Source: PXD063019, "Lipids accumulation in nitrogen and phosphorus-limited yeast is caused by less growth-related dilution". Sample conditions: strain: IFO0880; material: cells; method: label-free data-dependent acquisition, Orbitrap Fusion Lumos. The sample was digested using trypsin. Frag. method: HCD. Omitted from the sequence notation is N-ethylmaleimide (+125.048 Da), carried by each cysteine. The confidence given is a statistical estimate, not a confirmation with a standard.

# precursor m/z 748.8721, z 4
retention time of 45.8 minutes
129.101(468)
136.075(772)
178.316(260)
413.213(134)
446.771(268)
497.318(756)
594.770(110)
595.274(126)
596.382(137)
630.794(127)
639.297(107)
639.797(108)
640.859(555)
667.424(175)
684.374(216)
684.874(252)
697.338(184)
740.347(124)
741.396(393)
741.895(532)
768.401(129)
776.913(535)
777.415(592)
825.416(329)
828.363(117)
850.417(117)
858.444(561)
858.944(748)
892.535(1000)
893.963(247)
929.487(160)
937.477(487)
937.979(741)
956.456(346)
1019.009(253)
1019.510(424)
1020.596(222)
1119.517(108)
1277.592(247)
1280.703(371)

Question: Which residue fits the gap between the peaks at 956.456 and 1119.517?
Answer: The separation is 163.061, consistent with tyrosine (Y) at residue mass 163.063.

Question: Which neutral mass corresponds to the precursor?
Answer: Taking the proton mass 1.00728 off the m/z and then multiplying by 4 gives 2991.459 Da.

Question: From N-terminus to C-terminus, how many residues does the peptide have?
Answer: 27 residues long.

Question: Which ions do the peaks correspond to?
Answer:
497.318  y4
596.382  y5 +V
667.424  y6 +A
892.535  y8 +PQ
446.771  y8^2
1020.596  y10 +GA
1280.703  y12 +PY
640.859  y12^2
684.374  y13^2 +S
741.396  y14^2 +N
776.913  y15^2 +A
858.444  y16^2 +Y
893.963  y17^2 +A
937.477  y18^2 +S
1019.009  y19^2 +Y
825.416  b7
413.213  b7^2
956.456  b8 +M
1119.517  b9 +Y
1277.592  b11 +SA
639.297  b11^2
129.101  y1-H2O
768.401  y15-NH3^2
594.770  b10-H2O^2
136.075  Imm-Y
595.274  b10-H2O^2 iso1
639.797  b11^2 iso1
684.874  y13^2 iso1
741.895  y14^2 iso1
777.415  y15^2 iso1
858.944  y16^2 iso1
937.979  y18^2 iso1
1019.510  y19^2 iso1

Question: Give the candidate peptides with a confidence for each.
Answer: KPSQQQQMYSAYANSPYGAPQAVPRPK (confidence 99%)

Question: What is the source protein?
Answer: RHTO0S10e07580g1_1 (RHTO0S_10e07580g, A0A061B630, Rhodotorula toruloides), residues 880 to 906 (shared; other genes: 2).

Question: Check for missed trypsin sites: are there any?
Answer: Count: 0.

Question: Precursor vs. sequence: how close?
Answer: Computed m/z 748.8738, giving -2.3 ppm error.

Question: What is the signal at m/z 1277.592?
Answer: m/z 1277.592: b11, the first 11 residues (KPSQQQQMYSA), charge 1+.